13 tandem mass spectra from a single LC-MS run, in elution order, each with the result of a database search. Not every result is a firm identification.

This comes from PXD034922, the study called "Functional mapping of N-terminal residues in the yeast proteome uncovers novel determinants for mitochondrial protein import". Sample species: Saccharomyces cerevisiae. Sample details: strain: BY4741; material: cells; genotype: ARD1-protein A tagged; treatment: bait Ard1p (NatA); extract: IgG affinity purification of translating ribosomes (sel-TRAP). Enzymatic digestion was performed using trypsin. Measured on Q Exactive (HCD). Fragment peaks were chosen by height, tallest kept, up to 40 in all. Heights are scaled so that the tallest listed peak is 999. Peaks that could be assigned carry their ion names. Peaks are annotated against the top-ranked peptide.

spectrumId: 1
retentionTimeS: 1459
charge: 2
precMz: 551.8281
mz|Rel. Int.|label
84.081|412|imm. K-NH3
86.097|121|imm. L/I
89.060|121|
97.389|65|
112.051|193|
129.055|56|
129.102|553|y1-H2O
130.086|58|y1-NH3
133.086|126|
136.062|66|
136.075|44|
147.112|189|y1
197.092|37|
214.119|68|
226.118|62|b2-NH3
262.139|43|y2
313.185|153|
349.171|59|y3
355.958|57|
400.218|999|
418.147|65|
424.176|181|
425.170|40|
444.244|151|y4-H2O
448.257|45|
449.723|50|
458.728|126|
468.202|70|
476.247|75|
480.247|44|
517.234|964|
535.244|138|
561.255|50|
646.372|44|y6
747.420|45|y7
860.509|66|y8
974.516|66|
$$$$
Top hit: KNITLAISDK
Probability correct: 0.90
Molecular formula: C48H87N13O16
Calculated mass: 1101.6394 Da

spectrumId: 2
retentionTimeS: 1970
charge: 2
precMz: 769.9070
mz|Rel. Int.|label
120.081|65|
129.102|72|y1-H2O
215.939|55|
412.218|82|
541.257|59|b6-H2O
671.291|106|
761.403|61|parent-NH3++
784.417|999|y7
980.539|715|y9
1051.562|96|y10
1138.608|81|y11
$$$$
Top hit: SAIESAPVPPSEQVK
Probability correct: 0.90
Molecular formula: C67H111N17O24
Calculated mass: 1537.7988 Da

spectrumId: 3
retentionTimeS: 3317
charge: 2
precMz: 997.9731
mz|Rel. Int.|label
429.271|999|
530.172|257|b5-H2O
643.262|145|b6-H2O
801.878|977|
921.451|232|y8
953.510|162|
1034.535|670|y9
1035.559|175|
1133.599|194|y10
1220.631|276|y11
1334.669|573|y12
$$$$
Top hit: SDDETINSVITTEENTVK
Probability correct: 0.90
Molecular formula: C81H135N21O37
Calculated mass: 1993.9328 Da

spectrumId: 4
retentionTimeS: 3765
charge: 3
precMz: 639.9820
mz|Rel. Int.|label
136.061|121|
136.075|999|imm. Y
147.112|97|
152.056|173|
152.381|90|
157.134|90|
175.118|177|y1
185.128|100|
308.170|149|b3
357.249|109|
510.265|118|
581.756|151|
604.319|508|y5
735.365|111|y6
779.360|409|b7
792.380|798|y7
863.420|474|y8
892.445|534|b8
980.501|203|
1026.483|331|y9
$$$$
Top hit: GLHLNEDIYAGMNAMLR
Probability correct: 0.99
Molecular formula: C82H132N24O25S2
Calculated mass: 1916.9237 Da

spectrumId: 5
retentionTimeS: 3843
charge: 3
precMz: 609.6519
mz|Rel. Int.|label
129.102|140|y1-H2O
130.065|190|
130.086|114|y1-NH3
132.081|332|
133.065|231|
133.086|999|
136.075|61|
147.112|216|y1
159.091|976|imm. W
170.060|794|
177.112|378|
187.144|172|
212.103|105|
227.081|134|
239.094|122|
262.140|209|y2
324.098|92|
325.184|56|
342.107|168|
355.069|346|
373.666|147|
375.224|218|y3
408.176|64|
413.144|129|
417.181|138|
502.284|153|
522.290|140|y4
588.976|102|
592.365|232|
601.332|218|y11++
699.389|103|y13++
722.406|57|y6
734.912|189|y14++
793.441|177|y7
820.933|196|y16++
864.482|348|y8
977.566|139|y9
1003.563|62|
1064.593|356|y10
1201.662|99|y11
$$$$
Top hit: WGDAPVHSIAASLFLDK
Probability correct: 0.99
Molecular formula: C85H127N21O24
Calculated mass: 1825.9363 Da

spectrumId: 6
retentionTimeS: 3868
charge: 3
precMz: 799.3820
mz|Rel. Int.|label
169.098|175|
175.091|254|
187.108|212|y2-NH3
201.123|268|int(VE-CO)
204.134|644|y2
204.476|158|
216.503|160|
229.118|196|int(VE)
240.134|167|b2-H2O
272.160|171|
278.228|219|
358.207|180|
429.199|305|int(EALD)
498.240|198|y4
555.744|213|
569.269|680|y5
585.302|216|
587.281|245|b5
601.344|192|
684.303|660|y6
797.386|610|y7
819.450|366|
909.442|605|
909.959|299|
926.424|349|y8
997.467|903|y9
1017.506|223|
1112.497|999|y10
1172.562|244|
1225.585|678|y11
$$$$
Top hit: EKNNTPTSVEALDAELDAYMKG
Probability correct: 0.90
Molecular formula: C101H162N26O39S
Calculated mass: 2395.1213 Da

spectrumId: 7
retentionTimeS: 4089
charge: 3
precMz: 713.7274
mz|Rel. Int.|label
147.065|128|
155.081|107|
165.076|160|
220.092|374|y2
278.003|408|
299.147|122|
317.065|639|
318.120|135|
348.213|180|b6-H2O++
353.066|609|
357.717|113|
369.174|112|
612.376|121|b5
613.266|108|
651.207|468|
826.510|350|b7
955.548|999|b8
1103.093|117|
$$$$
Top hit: RITQITIEPGVDVEVVVASN
Probability correct: 0.60

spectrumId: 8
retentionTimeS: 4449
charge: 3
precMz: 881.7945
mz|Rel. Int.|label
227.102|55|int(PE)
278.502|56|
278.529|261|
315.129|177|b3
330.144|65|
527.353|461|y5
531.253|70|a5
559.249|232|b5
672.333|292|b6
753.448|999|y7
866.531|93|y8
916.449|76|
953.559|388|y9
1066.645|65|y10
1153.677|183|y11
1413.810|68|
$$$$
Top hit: ADQPFITQNTNPYSLSLPEPLGLK
Probability correct: 0.90
Molecular formula: C120H187N29O38
Calculated mass: 2642.3592 Da

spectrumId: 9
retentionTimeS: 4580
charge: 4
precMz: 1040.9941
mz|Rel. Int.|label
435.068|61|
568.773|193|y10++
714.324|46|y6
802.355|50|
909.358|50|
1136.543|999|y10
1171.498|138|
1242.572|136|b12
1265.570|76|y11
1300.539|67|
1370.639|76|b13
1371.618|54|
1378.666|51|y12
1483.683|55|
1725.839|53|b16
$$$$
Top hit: KAPEDIEGSDTVQIELPESSFESYMLEPPDLSYETSK
Probability correct: 0.60

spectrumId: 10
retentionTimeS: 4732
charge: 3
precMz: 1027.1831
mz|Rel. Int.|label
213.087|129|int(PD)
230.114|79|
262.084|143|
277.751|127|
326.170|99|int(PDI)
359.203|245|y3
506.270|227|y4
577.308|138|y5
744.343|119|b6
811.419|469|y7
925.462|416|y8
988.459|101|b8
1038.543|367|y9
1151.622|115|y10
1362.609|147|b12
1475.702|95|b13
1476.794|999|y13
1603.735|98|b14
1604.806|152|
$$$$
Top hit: WPTIDMPFSETGIQPDIIINPHAFPSR
Probability correct: 0.90
Molecular formula: C142H211N35O40S
Calculated mass: 3078.5273 Da

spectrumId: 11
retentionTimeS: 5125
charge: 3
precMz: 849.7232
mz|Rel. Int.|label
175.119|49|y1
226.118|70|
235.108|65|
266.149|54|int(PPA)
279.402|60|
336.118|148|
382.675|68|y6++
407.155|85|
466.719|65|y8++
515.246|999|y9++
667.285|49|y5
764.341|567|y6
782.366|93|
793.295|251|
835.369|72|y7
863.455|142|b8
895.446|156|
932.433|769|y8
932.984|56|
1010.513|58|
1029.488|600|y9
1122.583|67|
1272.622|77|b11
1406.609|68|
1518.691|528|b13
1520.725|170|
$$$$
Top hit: LGIDDLVHFDFMDPPAPETMMR
Probability correct: 0.90
Molecular formula: C113H171N27O34S3
Calculated mass: 2546.1644 Da

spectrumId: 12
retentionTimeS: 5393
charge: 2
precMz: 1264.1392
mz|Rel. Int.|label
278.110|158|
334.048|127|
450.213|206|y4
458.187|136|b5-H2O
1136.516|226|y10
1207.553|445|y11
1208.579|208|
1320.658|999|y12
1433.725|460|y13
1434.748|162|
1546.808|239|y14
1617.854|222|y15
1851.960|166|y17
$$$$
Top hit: STESALSYAALILADSEIEISSEK
Probability correct: 0.90
Molecular formula: C109H179N25O43
Calculated mass: 2526.2589 Da

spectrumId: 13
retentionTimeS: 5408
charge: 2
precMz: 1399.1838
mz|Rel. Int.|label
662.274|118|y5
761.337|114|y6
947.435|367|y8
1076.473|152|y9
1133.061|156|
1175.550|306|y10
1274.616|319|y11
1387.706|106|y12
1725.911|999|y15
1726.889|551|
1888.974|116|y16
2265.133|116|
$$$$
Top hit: TFSPTPDYYPLQLVVESVVNEDER
Probability correct: 0.90
Molecular formula: C126H189N29O43
Calculated mass: 2796.3494 Da